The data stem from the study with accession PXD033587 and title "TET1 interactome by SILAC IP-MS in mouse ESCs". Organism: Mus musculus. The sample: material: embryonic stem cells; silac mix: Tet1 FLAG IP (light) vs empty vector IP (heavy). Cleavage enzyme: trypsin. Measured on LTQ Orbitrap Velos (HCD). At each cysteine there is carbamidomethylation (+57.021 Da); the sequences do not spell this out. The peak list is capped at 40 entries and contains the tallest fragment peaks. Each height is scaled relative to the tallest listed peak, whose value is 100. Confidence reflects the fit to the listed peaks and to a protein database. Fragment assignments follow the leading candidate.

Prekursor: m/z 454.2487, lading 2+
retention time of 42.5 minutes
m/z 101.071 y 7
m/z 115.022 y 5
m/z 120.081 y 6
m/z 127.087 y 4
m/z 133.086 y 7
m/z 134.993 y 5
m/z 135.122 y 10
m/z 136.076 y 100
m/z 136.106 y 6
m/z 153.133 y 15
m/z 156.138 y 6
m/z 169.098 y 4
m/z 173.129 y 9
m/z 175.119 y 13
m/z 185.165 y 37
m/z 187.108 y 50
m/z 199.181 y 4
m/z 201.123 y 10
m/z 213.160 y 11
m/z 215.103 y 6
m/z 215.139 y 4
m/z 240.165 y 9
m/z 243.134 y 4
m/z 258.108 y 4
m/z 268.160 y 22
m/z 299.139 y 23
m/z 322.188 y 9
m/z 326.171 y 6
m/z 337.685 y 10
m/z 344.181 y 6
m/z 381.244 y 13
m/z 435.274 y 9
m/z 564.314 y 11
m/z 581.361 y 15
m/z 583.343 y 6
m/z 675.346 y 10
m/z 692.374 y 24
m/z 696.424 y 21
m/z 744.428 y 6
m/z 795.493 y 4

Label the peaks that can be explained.
135.122  y1-H2O
136.076  Imm-Y
136.106  y1-NH3
153.133  y1
268.160  y2
299.139  a2
381.244  y3
581.361  y5
744.428  y6

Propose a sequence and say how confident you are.
YYSILDK[Label:13C(6)]
How sure: secure